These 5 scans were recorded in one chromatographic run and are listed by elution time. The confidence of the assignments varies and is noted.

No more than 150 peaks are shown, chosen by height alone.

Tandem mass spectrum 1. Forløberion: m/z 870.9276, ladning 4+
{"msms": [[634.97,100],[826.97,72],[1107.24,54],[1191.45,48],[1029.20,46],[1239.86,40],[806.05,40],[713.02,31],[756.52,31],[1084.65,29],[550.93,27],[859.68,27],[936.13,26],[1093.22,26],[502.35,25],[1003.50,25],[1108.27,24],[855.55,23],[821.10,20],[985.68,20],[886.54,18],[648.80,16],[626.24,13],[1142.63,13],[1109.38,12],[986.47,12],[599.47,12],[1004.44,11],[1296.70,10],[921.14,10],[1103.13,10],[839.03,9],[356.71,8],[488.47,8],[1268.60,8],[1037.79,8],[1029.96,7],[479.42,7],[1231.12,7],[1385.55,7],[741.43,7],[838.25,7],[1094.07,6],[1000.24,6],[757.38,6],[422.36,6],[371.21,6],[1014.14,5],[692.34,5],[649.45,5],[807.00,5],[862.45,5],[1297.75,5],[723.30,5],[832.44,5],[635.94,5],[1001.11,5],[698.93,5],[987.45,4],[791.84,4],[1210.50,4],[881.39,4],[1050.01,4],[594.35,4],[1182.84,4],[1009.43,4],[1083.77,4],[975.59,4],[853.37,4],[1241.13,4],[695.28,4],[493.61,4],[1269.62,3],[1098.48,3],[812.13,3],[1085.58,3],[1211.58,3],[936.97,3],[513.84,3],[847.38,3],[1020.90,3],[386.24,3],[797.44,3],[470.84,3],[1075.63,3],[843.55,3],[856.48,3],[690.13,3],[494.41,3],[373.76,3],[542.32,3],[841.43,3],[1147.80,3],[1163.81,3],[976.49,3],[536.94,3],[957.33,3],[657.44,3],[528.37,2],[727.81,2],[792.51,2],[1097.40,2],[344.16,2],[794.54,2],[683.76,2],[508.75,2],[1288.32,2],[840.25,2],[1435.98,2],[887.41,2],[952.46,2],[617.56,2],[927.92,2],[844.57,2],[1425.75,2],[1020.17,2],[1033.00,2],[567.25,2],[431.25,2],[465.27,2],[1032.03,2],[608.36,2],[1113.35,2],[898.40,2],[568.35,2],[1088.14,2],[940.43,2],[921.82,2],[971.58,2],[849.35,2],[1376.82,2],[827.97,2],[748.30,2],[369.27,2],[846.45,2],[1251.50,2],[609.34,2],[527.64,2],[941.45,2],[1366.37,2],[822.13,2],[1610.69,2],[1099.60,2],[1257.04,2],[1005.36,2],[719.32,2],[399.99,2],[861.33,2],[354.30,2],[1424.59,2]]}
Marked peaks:
* 371.21 = y3+
* 356.71 = y6++
* 841.43 = y7+
* 1268.60 = y12+
* 634.97 = y12++
* 756.52 = y15++
* 821.10 = y16++
* 886.54 = y17++
* 936.13 = y18++
* 1029.20 = y20++
* 1093.22 = y21++
* 1142.63 = y22++
* 1191.45 = y23++
* 1239.86 = y24++
* 826.97 = y24+++
* 386.24 = b1+
* 1003.50 = b6+
* 502.35 = b6++
* 550.93 = b7++
* 599.47 = b8++
* 648.80 = b9++
* 713.02 = b10++
* 806.05 = b12++
* 855.55 = b13++
* 921.14 = b14++
* 985.68 = b15++
* 1107.24 = b18++
* 1103.13 = b29+++
* 1296.70 = b9+ or y25++
* 1004.44 = b6+ isotope
* 1269.62 = y12+ isotope
Rank 1: (+229.16)-RPQYS(+27.99)NPPVQGEVMEGADNQGAGEQGRPVR, probability 85%
Elemental formula: C142[13C]4H231N46[15N]O50S; Theoretical neutral mass: 3479.6803 Da; Bond coverage: 15 of 29; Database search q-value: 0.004; Species: Homo sapiens; Measured neutral mass: 3479.681 Da; Residues whose order the peaks leave open: P2-N6, G11-E12, G16-D18, N19-G23, Q25-R27, P28-V29

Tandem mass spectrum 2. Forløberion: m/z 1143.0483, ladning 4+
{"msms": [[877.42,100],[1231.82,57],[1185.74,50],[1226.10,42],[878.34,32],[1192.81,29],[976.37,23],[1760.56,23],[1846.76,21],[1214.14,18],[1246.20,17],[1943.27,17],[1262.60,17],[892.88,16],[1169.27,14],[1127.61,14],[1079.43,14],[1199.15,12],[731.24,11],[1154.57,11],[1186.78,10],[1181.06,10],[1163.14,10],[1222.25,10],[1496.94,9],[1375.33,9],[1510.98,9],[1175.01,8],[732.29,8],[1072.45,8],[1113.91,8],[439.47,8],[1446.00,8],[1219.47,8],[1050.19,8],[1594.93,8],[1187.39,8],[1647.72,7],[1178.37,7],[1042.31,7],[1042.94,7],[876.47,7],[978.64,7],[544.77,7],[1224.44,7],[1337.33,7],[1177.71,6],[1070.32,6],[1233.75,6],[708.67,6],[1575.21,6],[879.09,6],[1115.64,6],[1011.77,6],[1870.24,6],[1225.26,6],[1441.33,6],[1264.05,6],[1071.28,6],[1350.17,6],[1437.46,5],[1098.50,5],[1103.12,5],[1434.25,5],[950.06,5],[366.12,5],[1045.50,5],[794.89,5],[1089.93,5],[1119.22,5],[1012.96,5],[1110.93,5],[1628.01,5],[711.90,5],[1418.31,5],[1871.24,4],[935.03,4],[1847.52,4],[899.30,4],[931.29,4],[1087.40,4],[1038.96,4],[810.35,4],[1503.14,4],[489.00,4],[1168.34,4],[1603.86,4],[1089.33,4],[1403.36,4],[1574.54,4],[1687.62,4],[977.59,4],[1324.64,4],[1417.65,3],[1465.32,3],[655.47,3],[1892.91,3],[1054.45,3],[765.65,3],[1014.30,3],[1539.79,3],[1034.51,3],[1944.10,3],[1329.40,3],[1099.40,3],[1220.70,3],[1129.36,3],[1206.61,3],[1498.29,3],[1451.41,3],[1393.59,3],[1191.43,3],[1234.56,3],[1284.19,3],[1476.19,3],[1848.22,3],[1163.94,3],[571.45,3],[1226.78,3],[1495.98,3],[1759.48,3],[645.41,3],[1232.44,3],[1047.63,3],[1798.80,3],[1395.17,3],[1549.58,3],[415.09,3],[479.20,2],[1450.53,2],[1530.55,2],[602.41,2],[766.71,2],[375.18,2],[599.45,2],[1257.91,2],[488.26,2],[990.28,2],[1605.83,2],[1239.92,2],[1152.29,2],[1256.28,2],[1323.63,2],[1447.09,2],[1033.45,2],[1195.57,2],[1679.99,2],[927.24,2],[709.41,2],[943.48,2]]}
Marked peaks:
* 877.42 = y6+
* 439.47 = y6++
* 976.37 = y7+
* 1047.63 = y8+
* 488.26 = b2+
* 892.88 = b12++
* 1185.74 = b18++
* 1262.60 = b20++
* 1375.33 = b22++
* 1446.00 = b24++
* 1510.98 = b25++
* 1846.76 = b32++
* 878.34 = y6+ isotope
Rank 1: (+229.16)-EEQK(+229.16)NAEQN(+0.98)GPVDGQGDNPGPQAAEQGTDTAVPSDSDK(+229.16), probability 50%; or (+229.16)-EEQK(+229.16)N(+0.98)AEQNGPVDGQGDNPGPQAAEQGTDTAVPSDSDK(+229.16), probability 35%; or (+229.16)-EEQ(+0.98)K(+229.16)NAEQNGPVDGQGDNPGPQAAEQGTDTAVPSDSDK(+229.16), probability 5%
The fragments leave the site open.
Species: Homo sapiens; Measured neutral mass: 4568.164 Da

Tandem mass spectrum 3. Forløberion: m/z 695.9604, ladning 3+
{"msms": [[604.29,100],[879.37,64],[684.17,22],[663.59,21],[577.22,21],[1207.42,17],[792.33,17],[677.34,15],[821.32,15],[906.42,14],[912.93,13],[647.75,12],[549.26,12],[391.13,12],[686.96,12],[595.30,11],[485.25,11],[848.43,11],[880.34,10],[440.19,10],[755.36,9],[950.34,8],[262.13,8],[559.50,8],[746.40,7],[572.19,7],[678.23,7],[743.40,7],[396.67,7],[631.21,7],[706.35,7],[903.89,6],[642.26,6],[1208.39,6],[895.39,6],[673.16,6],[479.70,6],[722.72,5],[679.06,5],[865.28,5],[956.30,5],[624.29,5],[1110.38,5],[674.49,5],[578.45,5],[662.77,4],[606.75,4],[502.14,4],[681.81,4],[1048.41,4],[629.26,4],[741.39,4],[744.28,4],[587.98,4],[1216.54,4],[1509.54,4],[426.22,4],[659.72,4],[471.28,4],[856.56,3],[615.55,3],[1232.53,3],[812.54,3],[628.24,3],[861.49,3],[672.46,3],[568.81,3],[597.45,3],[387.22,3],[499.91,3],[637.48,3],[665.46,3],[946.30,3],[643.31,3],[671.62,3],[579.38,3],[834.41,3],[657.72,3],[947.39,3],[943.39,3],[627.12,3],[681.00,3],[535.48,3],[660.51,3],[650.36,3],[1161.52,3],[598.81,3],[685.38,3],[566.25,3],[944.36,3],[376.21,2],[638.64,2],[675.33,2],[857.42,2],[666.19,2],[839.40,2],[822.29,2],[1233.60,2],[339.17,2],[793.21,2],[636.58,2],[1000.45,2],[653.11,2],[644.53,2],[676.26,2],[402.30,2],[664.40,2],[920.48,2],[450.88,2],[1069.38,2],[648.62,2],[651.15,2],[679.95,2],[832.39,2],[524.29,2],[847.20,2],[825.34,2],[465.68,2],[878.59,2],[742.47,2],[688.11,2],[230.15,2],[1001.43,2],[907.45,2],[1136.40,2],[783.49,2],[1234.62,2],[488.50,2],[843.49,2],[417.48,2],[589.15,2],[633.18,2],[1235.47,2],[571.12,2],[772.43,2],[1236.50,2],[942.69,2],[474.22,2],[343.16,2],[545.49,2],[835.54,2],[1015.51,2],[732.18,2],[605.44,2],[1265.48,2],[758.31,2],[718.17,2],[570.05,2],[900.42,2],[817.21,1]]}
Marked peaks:
* 262.13 = y2+
* 391.13 = y3+
* 577.22 = y4+
* 706.35 = y5+
* 821.32 = y6+
* 950.34 = y7+
* 1110.38 = y8+
* 1207.42 = y9+
* 604.29 = y9++
* 647.75 = y10++
* 549.26 = b3+
* 677.34 = b4+
* 792.33 = b5+
* 879.37 = b6+
* 440.19 = b6++
* 1265.48 = b9+
* 1509.54 = b11+
* 755.36 = b11++
* 848.43 = b12++
* 912.93 = b13++
* 595.30 = y9-H2O++
* 678.23 = b4+ isotope
* 793.21 = b5+ isotope
* 822.29 = y6+ isotope
* 880.34 = b6+ isotope
* 1208.39 = y9+ isotope
Rank 1: (+229.16)-N(+0.98)GFQDSPC(+57.02)EDEWESR, probability 95%
Elemental formula: C84[13C]4H125N22[15N]O34S; Theoretical neutral mass: 2084.8585 Da; Bond coverage: 11 of 14; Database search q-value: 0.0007; Species: Homo sapiens; Measured neutral mass: 2084.859 Da; Residues whose order the peaks leave open: N1-F3, S14-R15

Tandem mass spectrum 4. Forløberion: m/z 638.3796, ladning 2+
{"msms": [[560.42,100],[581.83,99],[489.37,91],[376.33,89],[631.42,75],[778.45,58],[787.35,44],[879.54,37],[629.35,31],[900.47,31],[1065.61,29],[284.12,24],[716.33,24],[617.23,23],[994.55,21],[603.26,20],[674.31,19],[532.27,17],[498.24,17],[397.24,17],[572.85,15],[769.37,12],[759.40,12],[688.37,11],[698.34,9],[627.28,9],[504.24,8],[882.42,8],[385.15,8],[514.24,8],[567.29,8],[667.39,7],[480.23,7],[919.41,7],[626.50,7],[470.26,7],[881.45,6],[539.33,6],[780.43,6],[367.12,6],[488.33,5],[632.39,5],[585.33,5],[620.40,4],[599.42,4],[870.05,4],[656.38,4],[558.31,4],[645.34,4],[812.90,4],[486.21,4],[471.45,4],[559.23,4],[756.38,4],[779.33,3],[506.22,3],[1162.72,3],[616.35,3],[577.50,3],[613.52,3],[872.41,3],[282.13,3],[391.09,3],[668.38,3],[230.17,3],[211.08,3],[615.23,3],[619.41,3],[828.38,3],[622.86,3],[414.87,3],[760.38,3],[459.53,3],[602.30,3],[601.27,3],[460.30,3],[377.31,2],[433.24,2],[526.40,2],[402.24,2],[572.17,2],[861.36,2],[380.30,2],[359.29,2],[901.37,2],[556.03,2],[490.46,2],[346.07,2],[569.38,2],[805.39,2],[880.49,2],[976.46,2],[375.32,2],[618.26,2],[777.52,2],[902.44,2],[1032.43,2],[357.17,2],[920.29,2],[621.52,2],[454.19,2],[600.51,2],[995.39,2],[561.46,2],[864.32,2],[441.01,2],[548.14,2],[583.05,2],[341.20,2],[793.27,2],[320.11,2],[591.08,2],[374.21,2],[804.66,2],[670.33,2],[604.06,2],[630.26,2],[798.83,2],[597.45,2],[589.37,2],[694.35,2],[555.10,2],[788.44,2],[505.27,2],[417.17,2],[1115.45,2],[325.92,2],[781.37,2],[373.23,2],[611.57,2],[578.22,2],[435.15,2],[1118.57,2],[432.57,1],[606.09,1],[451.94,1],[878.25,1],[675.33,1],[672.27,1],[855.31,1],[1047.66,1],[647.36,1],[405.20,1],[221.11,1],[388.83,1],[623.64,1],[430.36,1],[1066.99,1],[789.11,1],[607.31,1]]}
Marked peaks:
* 376.33 = y1+
* 489.37 = y2+
* 560.42 = y3+
* 631.42 = y4+
* 778.45 = y5+
* 879.54 = y6+
* 994.55 = y7+
* 1065.61 = y8+
* 1162.72 = y9+
* 581.83 = y9++
* 211.08 = b2+
* 282.13 = b3+
* 397.24 = b4+
* 498.24 = b5+
* 645.34 = b6+
* 716.33 = b7+
* 787.35 = b8+
* 900.47 = b9+
* 572.85 = y9-H2O++
* 480.23 = b5-H2O+
* 627.28 = b6-H2O+
* 698.34 = b7-H2O+
* 769.37 = b8-H2O+
* 882.42 = b9-H2O+
* 470.26 = a5+
* 688.37 = a7+
* 759.40 = a8+
* 629.35 = prec-H2O++
* 377.31 = y1+ isotope
* 490.46 = y2+ isotope
* 561.46 = y3+ isotope
* 632.39 = y4+ isotope
* 779.33 = y5+ isotope
* 788.44 = b8+ isotope
* 880.49 = y6+ isotope
* 901.37 = b9+ isotope
* 995.39 = y7+ isotope
Rank 1: IPADTFAALK(+229.16), probability 99%
Elemental formula: C57[13C]4H99N12[15N]O16; Theoretical neutral mass: 1274.7437 Da; Bond coverage: 9 of 9; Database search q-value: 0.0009; Species: Homo sapiens; Measured neutral mass: 1274.745 Da; Residues whose order the peaks leave open: none

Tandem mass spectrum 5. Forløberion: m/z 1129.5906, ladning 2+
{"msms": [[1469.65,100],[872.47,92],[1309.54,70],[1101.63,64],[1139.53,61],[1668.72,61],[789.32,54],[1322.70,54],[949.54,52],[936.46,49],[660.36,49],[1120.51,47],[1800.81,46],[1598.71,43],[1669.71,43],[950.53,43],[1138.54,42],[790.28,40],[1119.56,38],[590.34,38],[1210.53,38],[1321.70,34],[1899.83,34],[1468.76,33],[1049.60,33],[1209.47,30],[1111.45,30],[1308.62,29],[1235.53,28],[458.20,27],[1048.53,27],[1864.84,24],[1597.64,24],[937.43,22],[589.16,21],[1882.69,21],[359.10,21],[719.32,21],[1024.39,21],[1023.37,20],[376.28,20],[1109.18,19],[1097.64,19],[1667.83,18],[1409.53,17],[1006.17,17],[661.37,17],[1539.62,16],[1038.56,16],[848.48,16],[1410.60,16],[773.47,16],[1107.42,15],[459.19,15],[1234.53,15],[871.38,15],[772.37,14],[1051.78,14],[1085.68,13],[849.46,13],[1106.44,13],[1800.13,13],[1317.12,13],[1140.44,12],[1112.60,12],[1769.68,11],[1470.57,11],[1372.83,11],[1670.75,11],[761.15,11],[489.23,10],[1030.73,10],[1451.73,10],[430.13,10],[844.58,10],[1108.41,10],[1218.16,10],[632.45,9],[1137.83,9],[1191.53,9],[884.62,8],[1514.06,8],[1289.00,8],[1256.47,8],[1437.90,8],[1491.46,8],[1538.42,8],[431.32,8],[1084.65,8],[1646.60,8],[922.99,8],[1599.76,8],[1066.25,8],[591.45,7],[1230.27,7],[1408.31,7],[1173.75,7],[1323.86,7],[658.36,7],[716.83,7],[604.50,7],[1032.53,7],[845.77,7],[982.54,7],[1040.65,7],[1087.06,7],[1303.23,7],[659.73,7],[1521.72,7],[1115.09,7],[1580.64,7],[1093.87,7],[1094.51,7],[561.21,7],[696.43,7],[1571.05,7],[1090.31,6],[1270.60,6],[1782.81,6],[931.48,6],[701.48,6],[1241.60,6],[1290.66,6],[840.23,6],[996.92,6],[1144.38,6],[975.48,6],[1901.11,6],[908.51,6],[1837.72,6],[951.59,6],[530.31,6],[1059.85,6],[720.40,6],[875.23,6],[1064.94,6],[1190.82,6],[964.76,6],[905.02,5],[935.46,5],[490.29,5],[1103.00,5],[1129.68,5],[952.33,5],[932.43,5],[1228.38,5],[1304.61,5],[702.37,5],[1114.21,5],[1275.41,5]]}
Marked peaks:
* 376.28 = y1+
* 489.23 = y2+
* 590.34 = y3+
* 719.32 = y4+
* 848.48 = y5+
* 949.54 = y6+
* 1048.53 = y7+
* 1119.56 = y8+
* 1234.53 = y9+
* 1321.70 = y10+
* 1468.76 = y11+
* 1668.72 = y13+
* 359.10 = b1+
* 458.20 = b2+
* 660.36 = b4+
* 789.32 = b5+
* 936.46 = b6+
* 1023.37 = b7+
* 1138.54 = b8+
* 1209.47 = b9+
* 1308.62 = b10+
* 1409.53 = b11+
* 1667.83 = b13+
* 701.48 = y4-H2O+
* 931.48 = y6-H2O+
* 1304.61 = y10-NH3+
* 1451.73 = y11-NH3+
* 1782.81 = y14-NH3+
* 1191.53 = b9-H2O+
* 1290.66 = b10-H2O+
* 908.51 = a6+
* 591.45 = y3+ isotope
* 720.40 = y4+ isotope
* 937.43 = b6+ isotope
* 1410.60 = b11+ isotope
* 1669.71 = y13+ isotope
Rank 1: (+229.16)-EVMAEFSDAVTEETLK(+229.16) selected as M+1, probability 99%
Elemental formula: C93[13C]8H163N19[15N]2O34S; Theoretical neutral mass: 2256.1601 Da; Bond coverage: 15 of 15; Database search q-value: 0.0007; Species: Homo sapiens; Measured neutral mass: 2257.167 Da (M+1 peak); Residues whose order the peaks leave open: none

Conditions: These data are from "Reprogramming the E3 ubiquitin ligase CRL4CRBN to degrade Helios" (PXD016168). Sampled organism(s): Homo sapiens. Proteolytic enzyme: trypsin. Acquisition: CID on Orbitrap Fusion Lumos. Fragment m/z values are accurate only to about 0.5.